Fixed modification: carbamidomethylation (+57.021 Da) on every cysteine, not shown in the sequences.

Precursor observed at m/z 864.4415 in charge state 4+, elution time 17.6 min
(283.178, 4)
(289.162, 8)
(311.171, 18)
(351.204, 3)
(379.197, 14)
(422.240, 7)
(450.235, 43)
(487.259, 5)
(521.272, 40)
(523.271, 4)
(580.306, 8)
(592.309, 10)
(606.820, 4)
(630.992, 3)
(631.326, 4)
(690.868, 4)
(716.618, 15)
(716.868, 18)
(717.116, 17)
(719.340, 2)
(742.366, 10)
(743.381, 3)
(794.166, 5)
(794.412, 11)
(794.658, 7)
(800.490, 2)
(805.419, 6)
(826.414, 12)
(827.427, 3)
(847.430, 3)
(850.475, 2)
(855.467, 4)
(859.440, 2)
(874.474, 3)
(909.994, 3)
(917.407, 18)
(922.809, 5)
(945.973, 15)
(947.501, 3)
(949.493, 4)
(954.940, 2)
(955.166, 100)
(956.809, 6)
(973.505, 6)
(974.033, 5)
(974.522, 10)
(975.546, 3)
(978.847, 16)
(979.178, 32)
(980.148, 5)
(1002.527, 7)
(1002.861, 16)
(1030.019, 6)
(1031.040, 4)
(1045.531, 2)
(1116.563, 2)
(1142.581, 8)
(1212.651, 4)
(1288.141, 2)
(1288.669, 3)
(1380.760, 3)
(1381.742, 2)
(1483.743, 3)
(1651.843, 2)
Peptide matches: {"(pyro)-QVAPAAAPPEQKPQPAPAAPAPQAAAKPASSGGGDNR": "90%"}
Modified residues: cyclisation to pyroglutamate on the N-terminus; Elemental formula: C149H236N46O49; Precursor mass error: -0.6 ppm; Bond coverage: 13 of 36; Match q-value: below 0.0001; Precursor neutral mass: 3453.737 Da; Stretches of unproven order: Q1-P4, P9-E10, Q11-K12, P13-Q14, P15-A16, P17-A19, P20-A21, P22-K27, P28-D35, N36-R37
Marked peaks:
* 289.162 = y2
* 311.171 = int APAA
* 351.204 = a4
* 379.197 = b4
* 422.240 = a5
* 450.235 = b5
* 521.272 = b6
* 580.306 = int PPEQK
* 592.309 = b7
* 630.992 = y21+++
* 631.326 = y21+++ iso1
* 742.366 = y16++
* 826.414 = y18++
* 847.430 = y27+++
* 917.407 = y10
* 922.809 = y29+++
* 945.973 = y21++
* 955.166 = y30+++
* 978.847 = y31+++
* 979.178 = y31+++ iso1
* 1002.527 = y32+++
* 1002.861 = y32+++ iso1
* 1030.019 = y23++
* 1142.581 = y25++
* 1483.743 = y16

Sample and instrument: Organism(s): Myxococcus xanthus DK 1622. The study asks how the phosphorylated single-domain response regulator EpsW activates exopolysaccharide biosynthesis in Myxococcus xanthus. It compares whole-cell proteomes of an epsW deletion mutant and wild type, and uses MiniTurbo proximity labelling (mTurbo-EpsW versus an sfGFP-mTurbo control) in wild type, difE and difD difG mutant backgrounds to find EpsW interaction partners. Conditions of this sample: strain: DK1622 background; material: cells. Enzyme used for proteolysis: trypsin. The peptide ions were fragmented by HCD; the mass spectrometer was Orbitrap Exploris 480.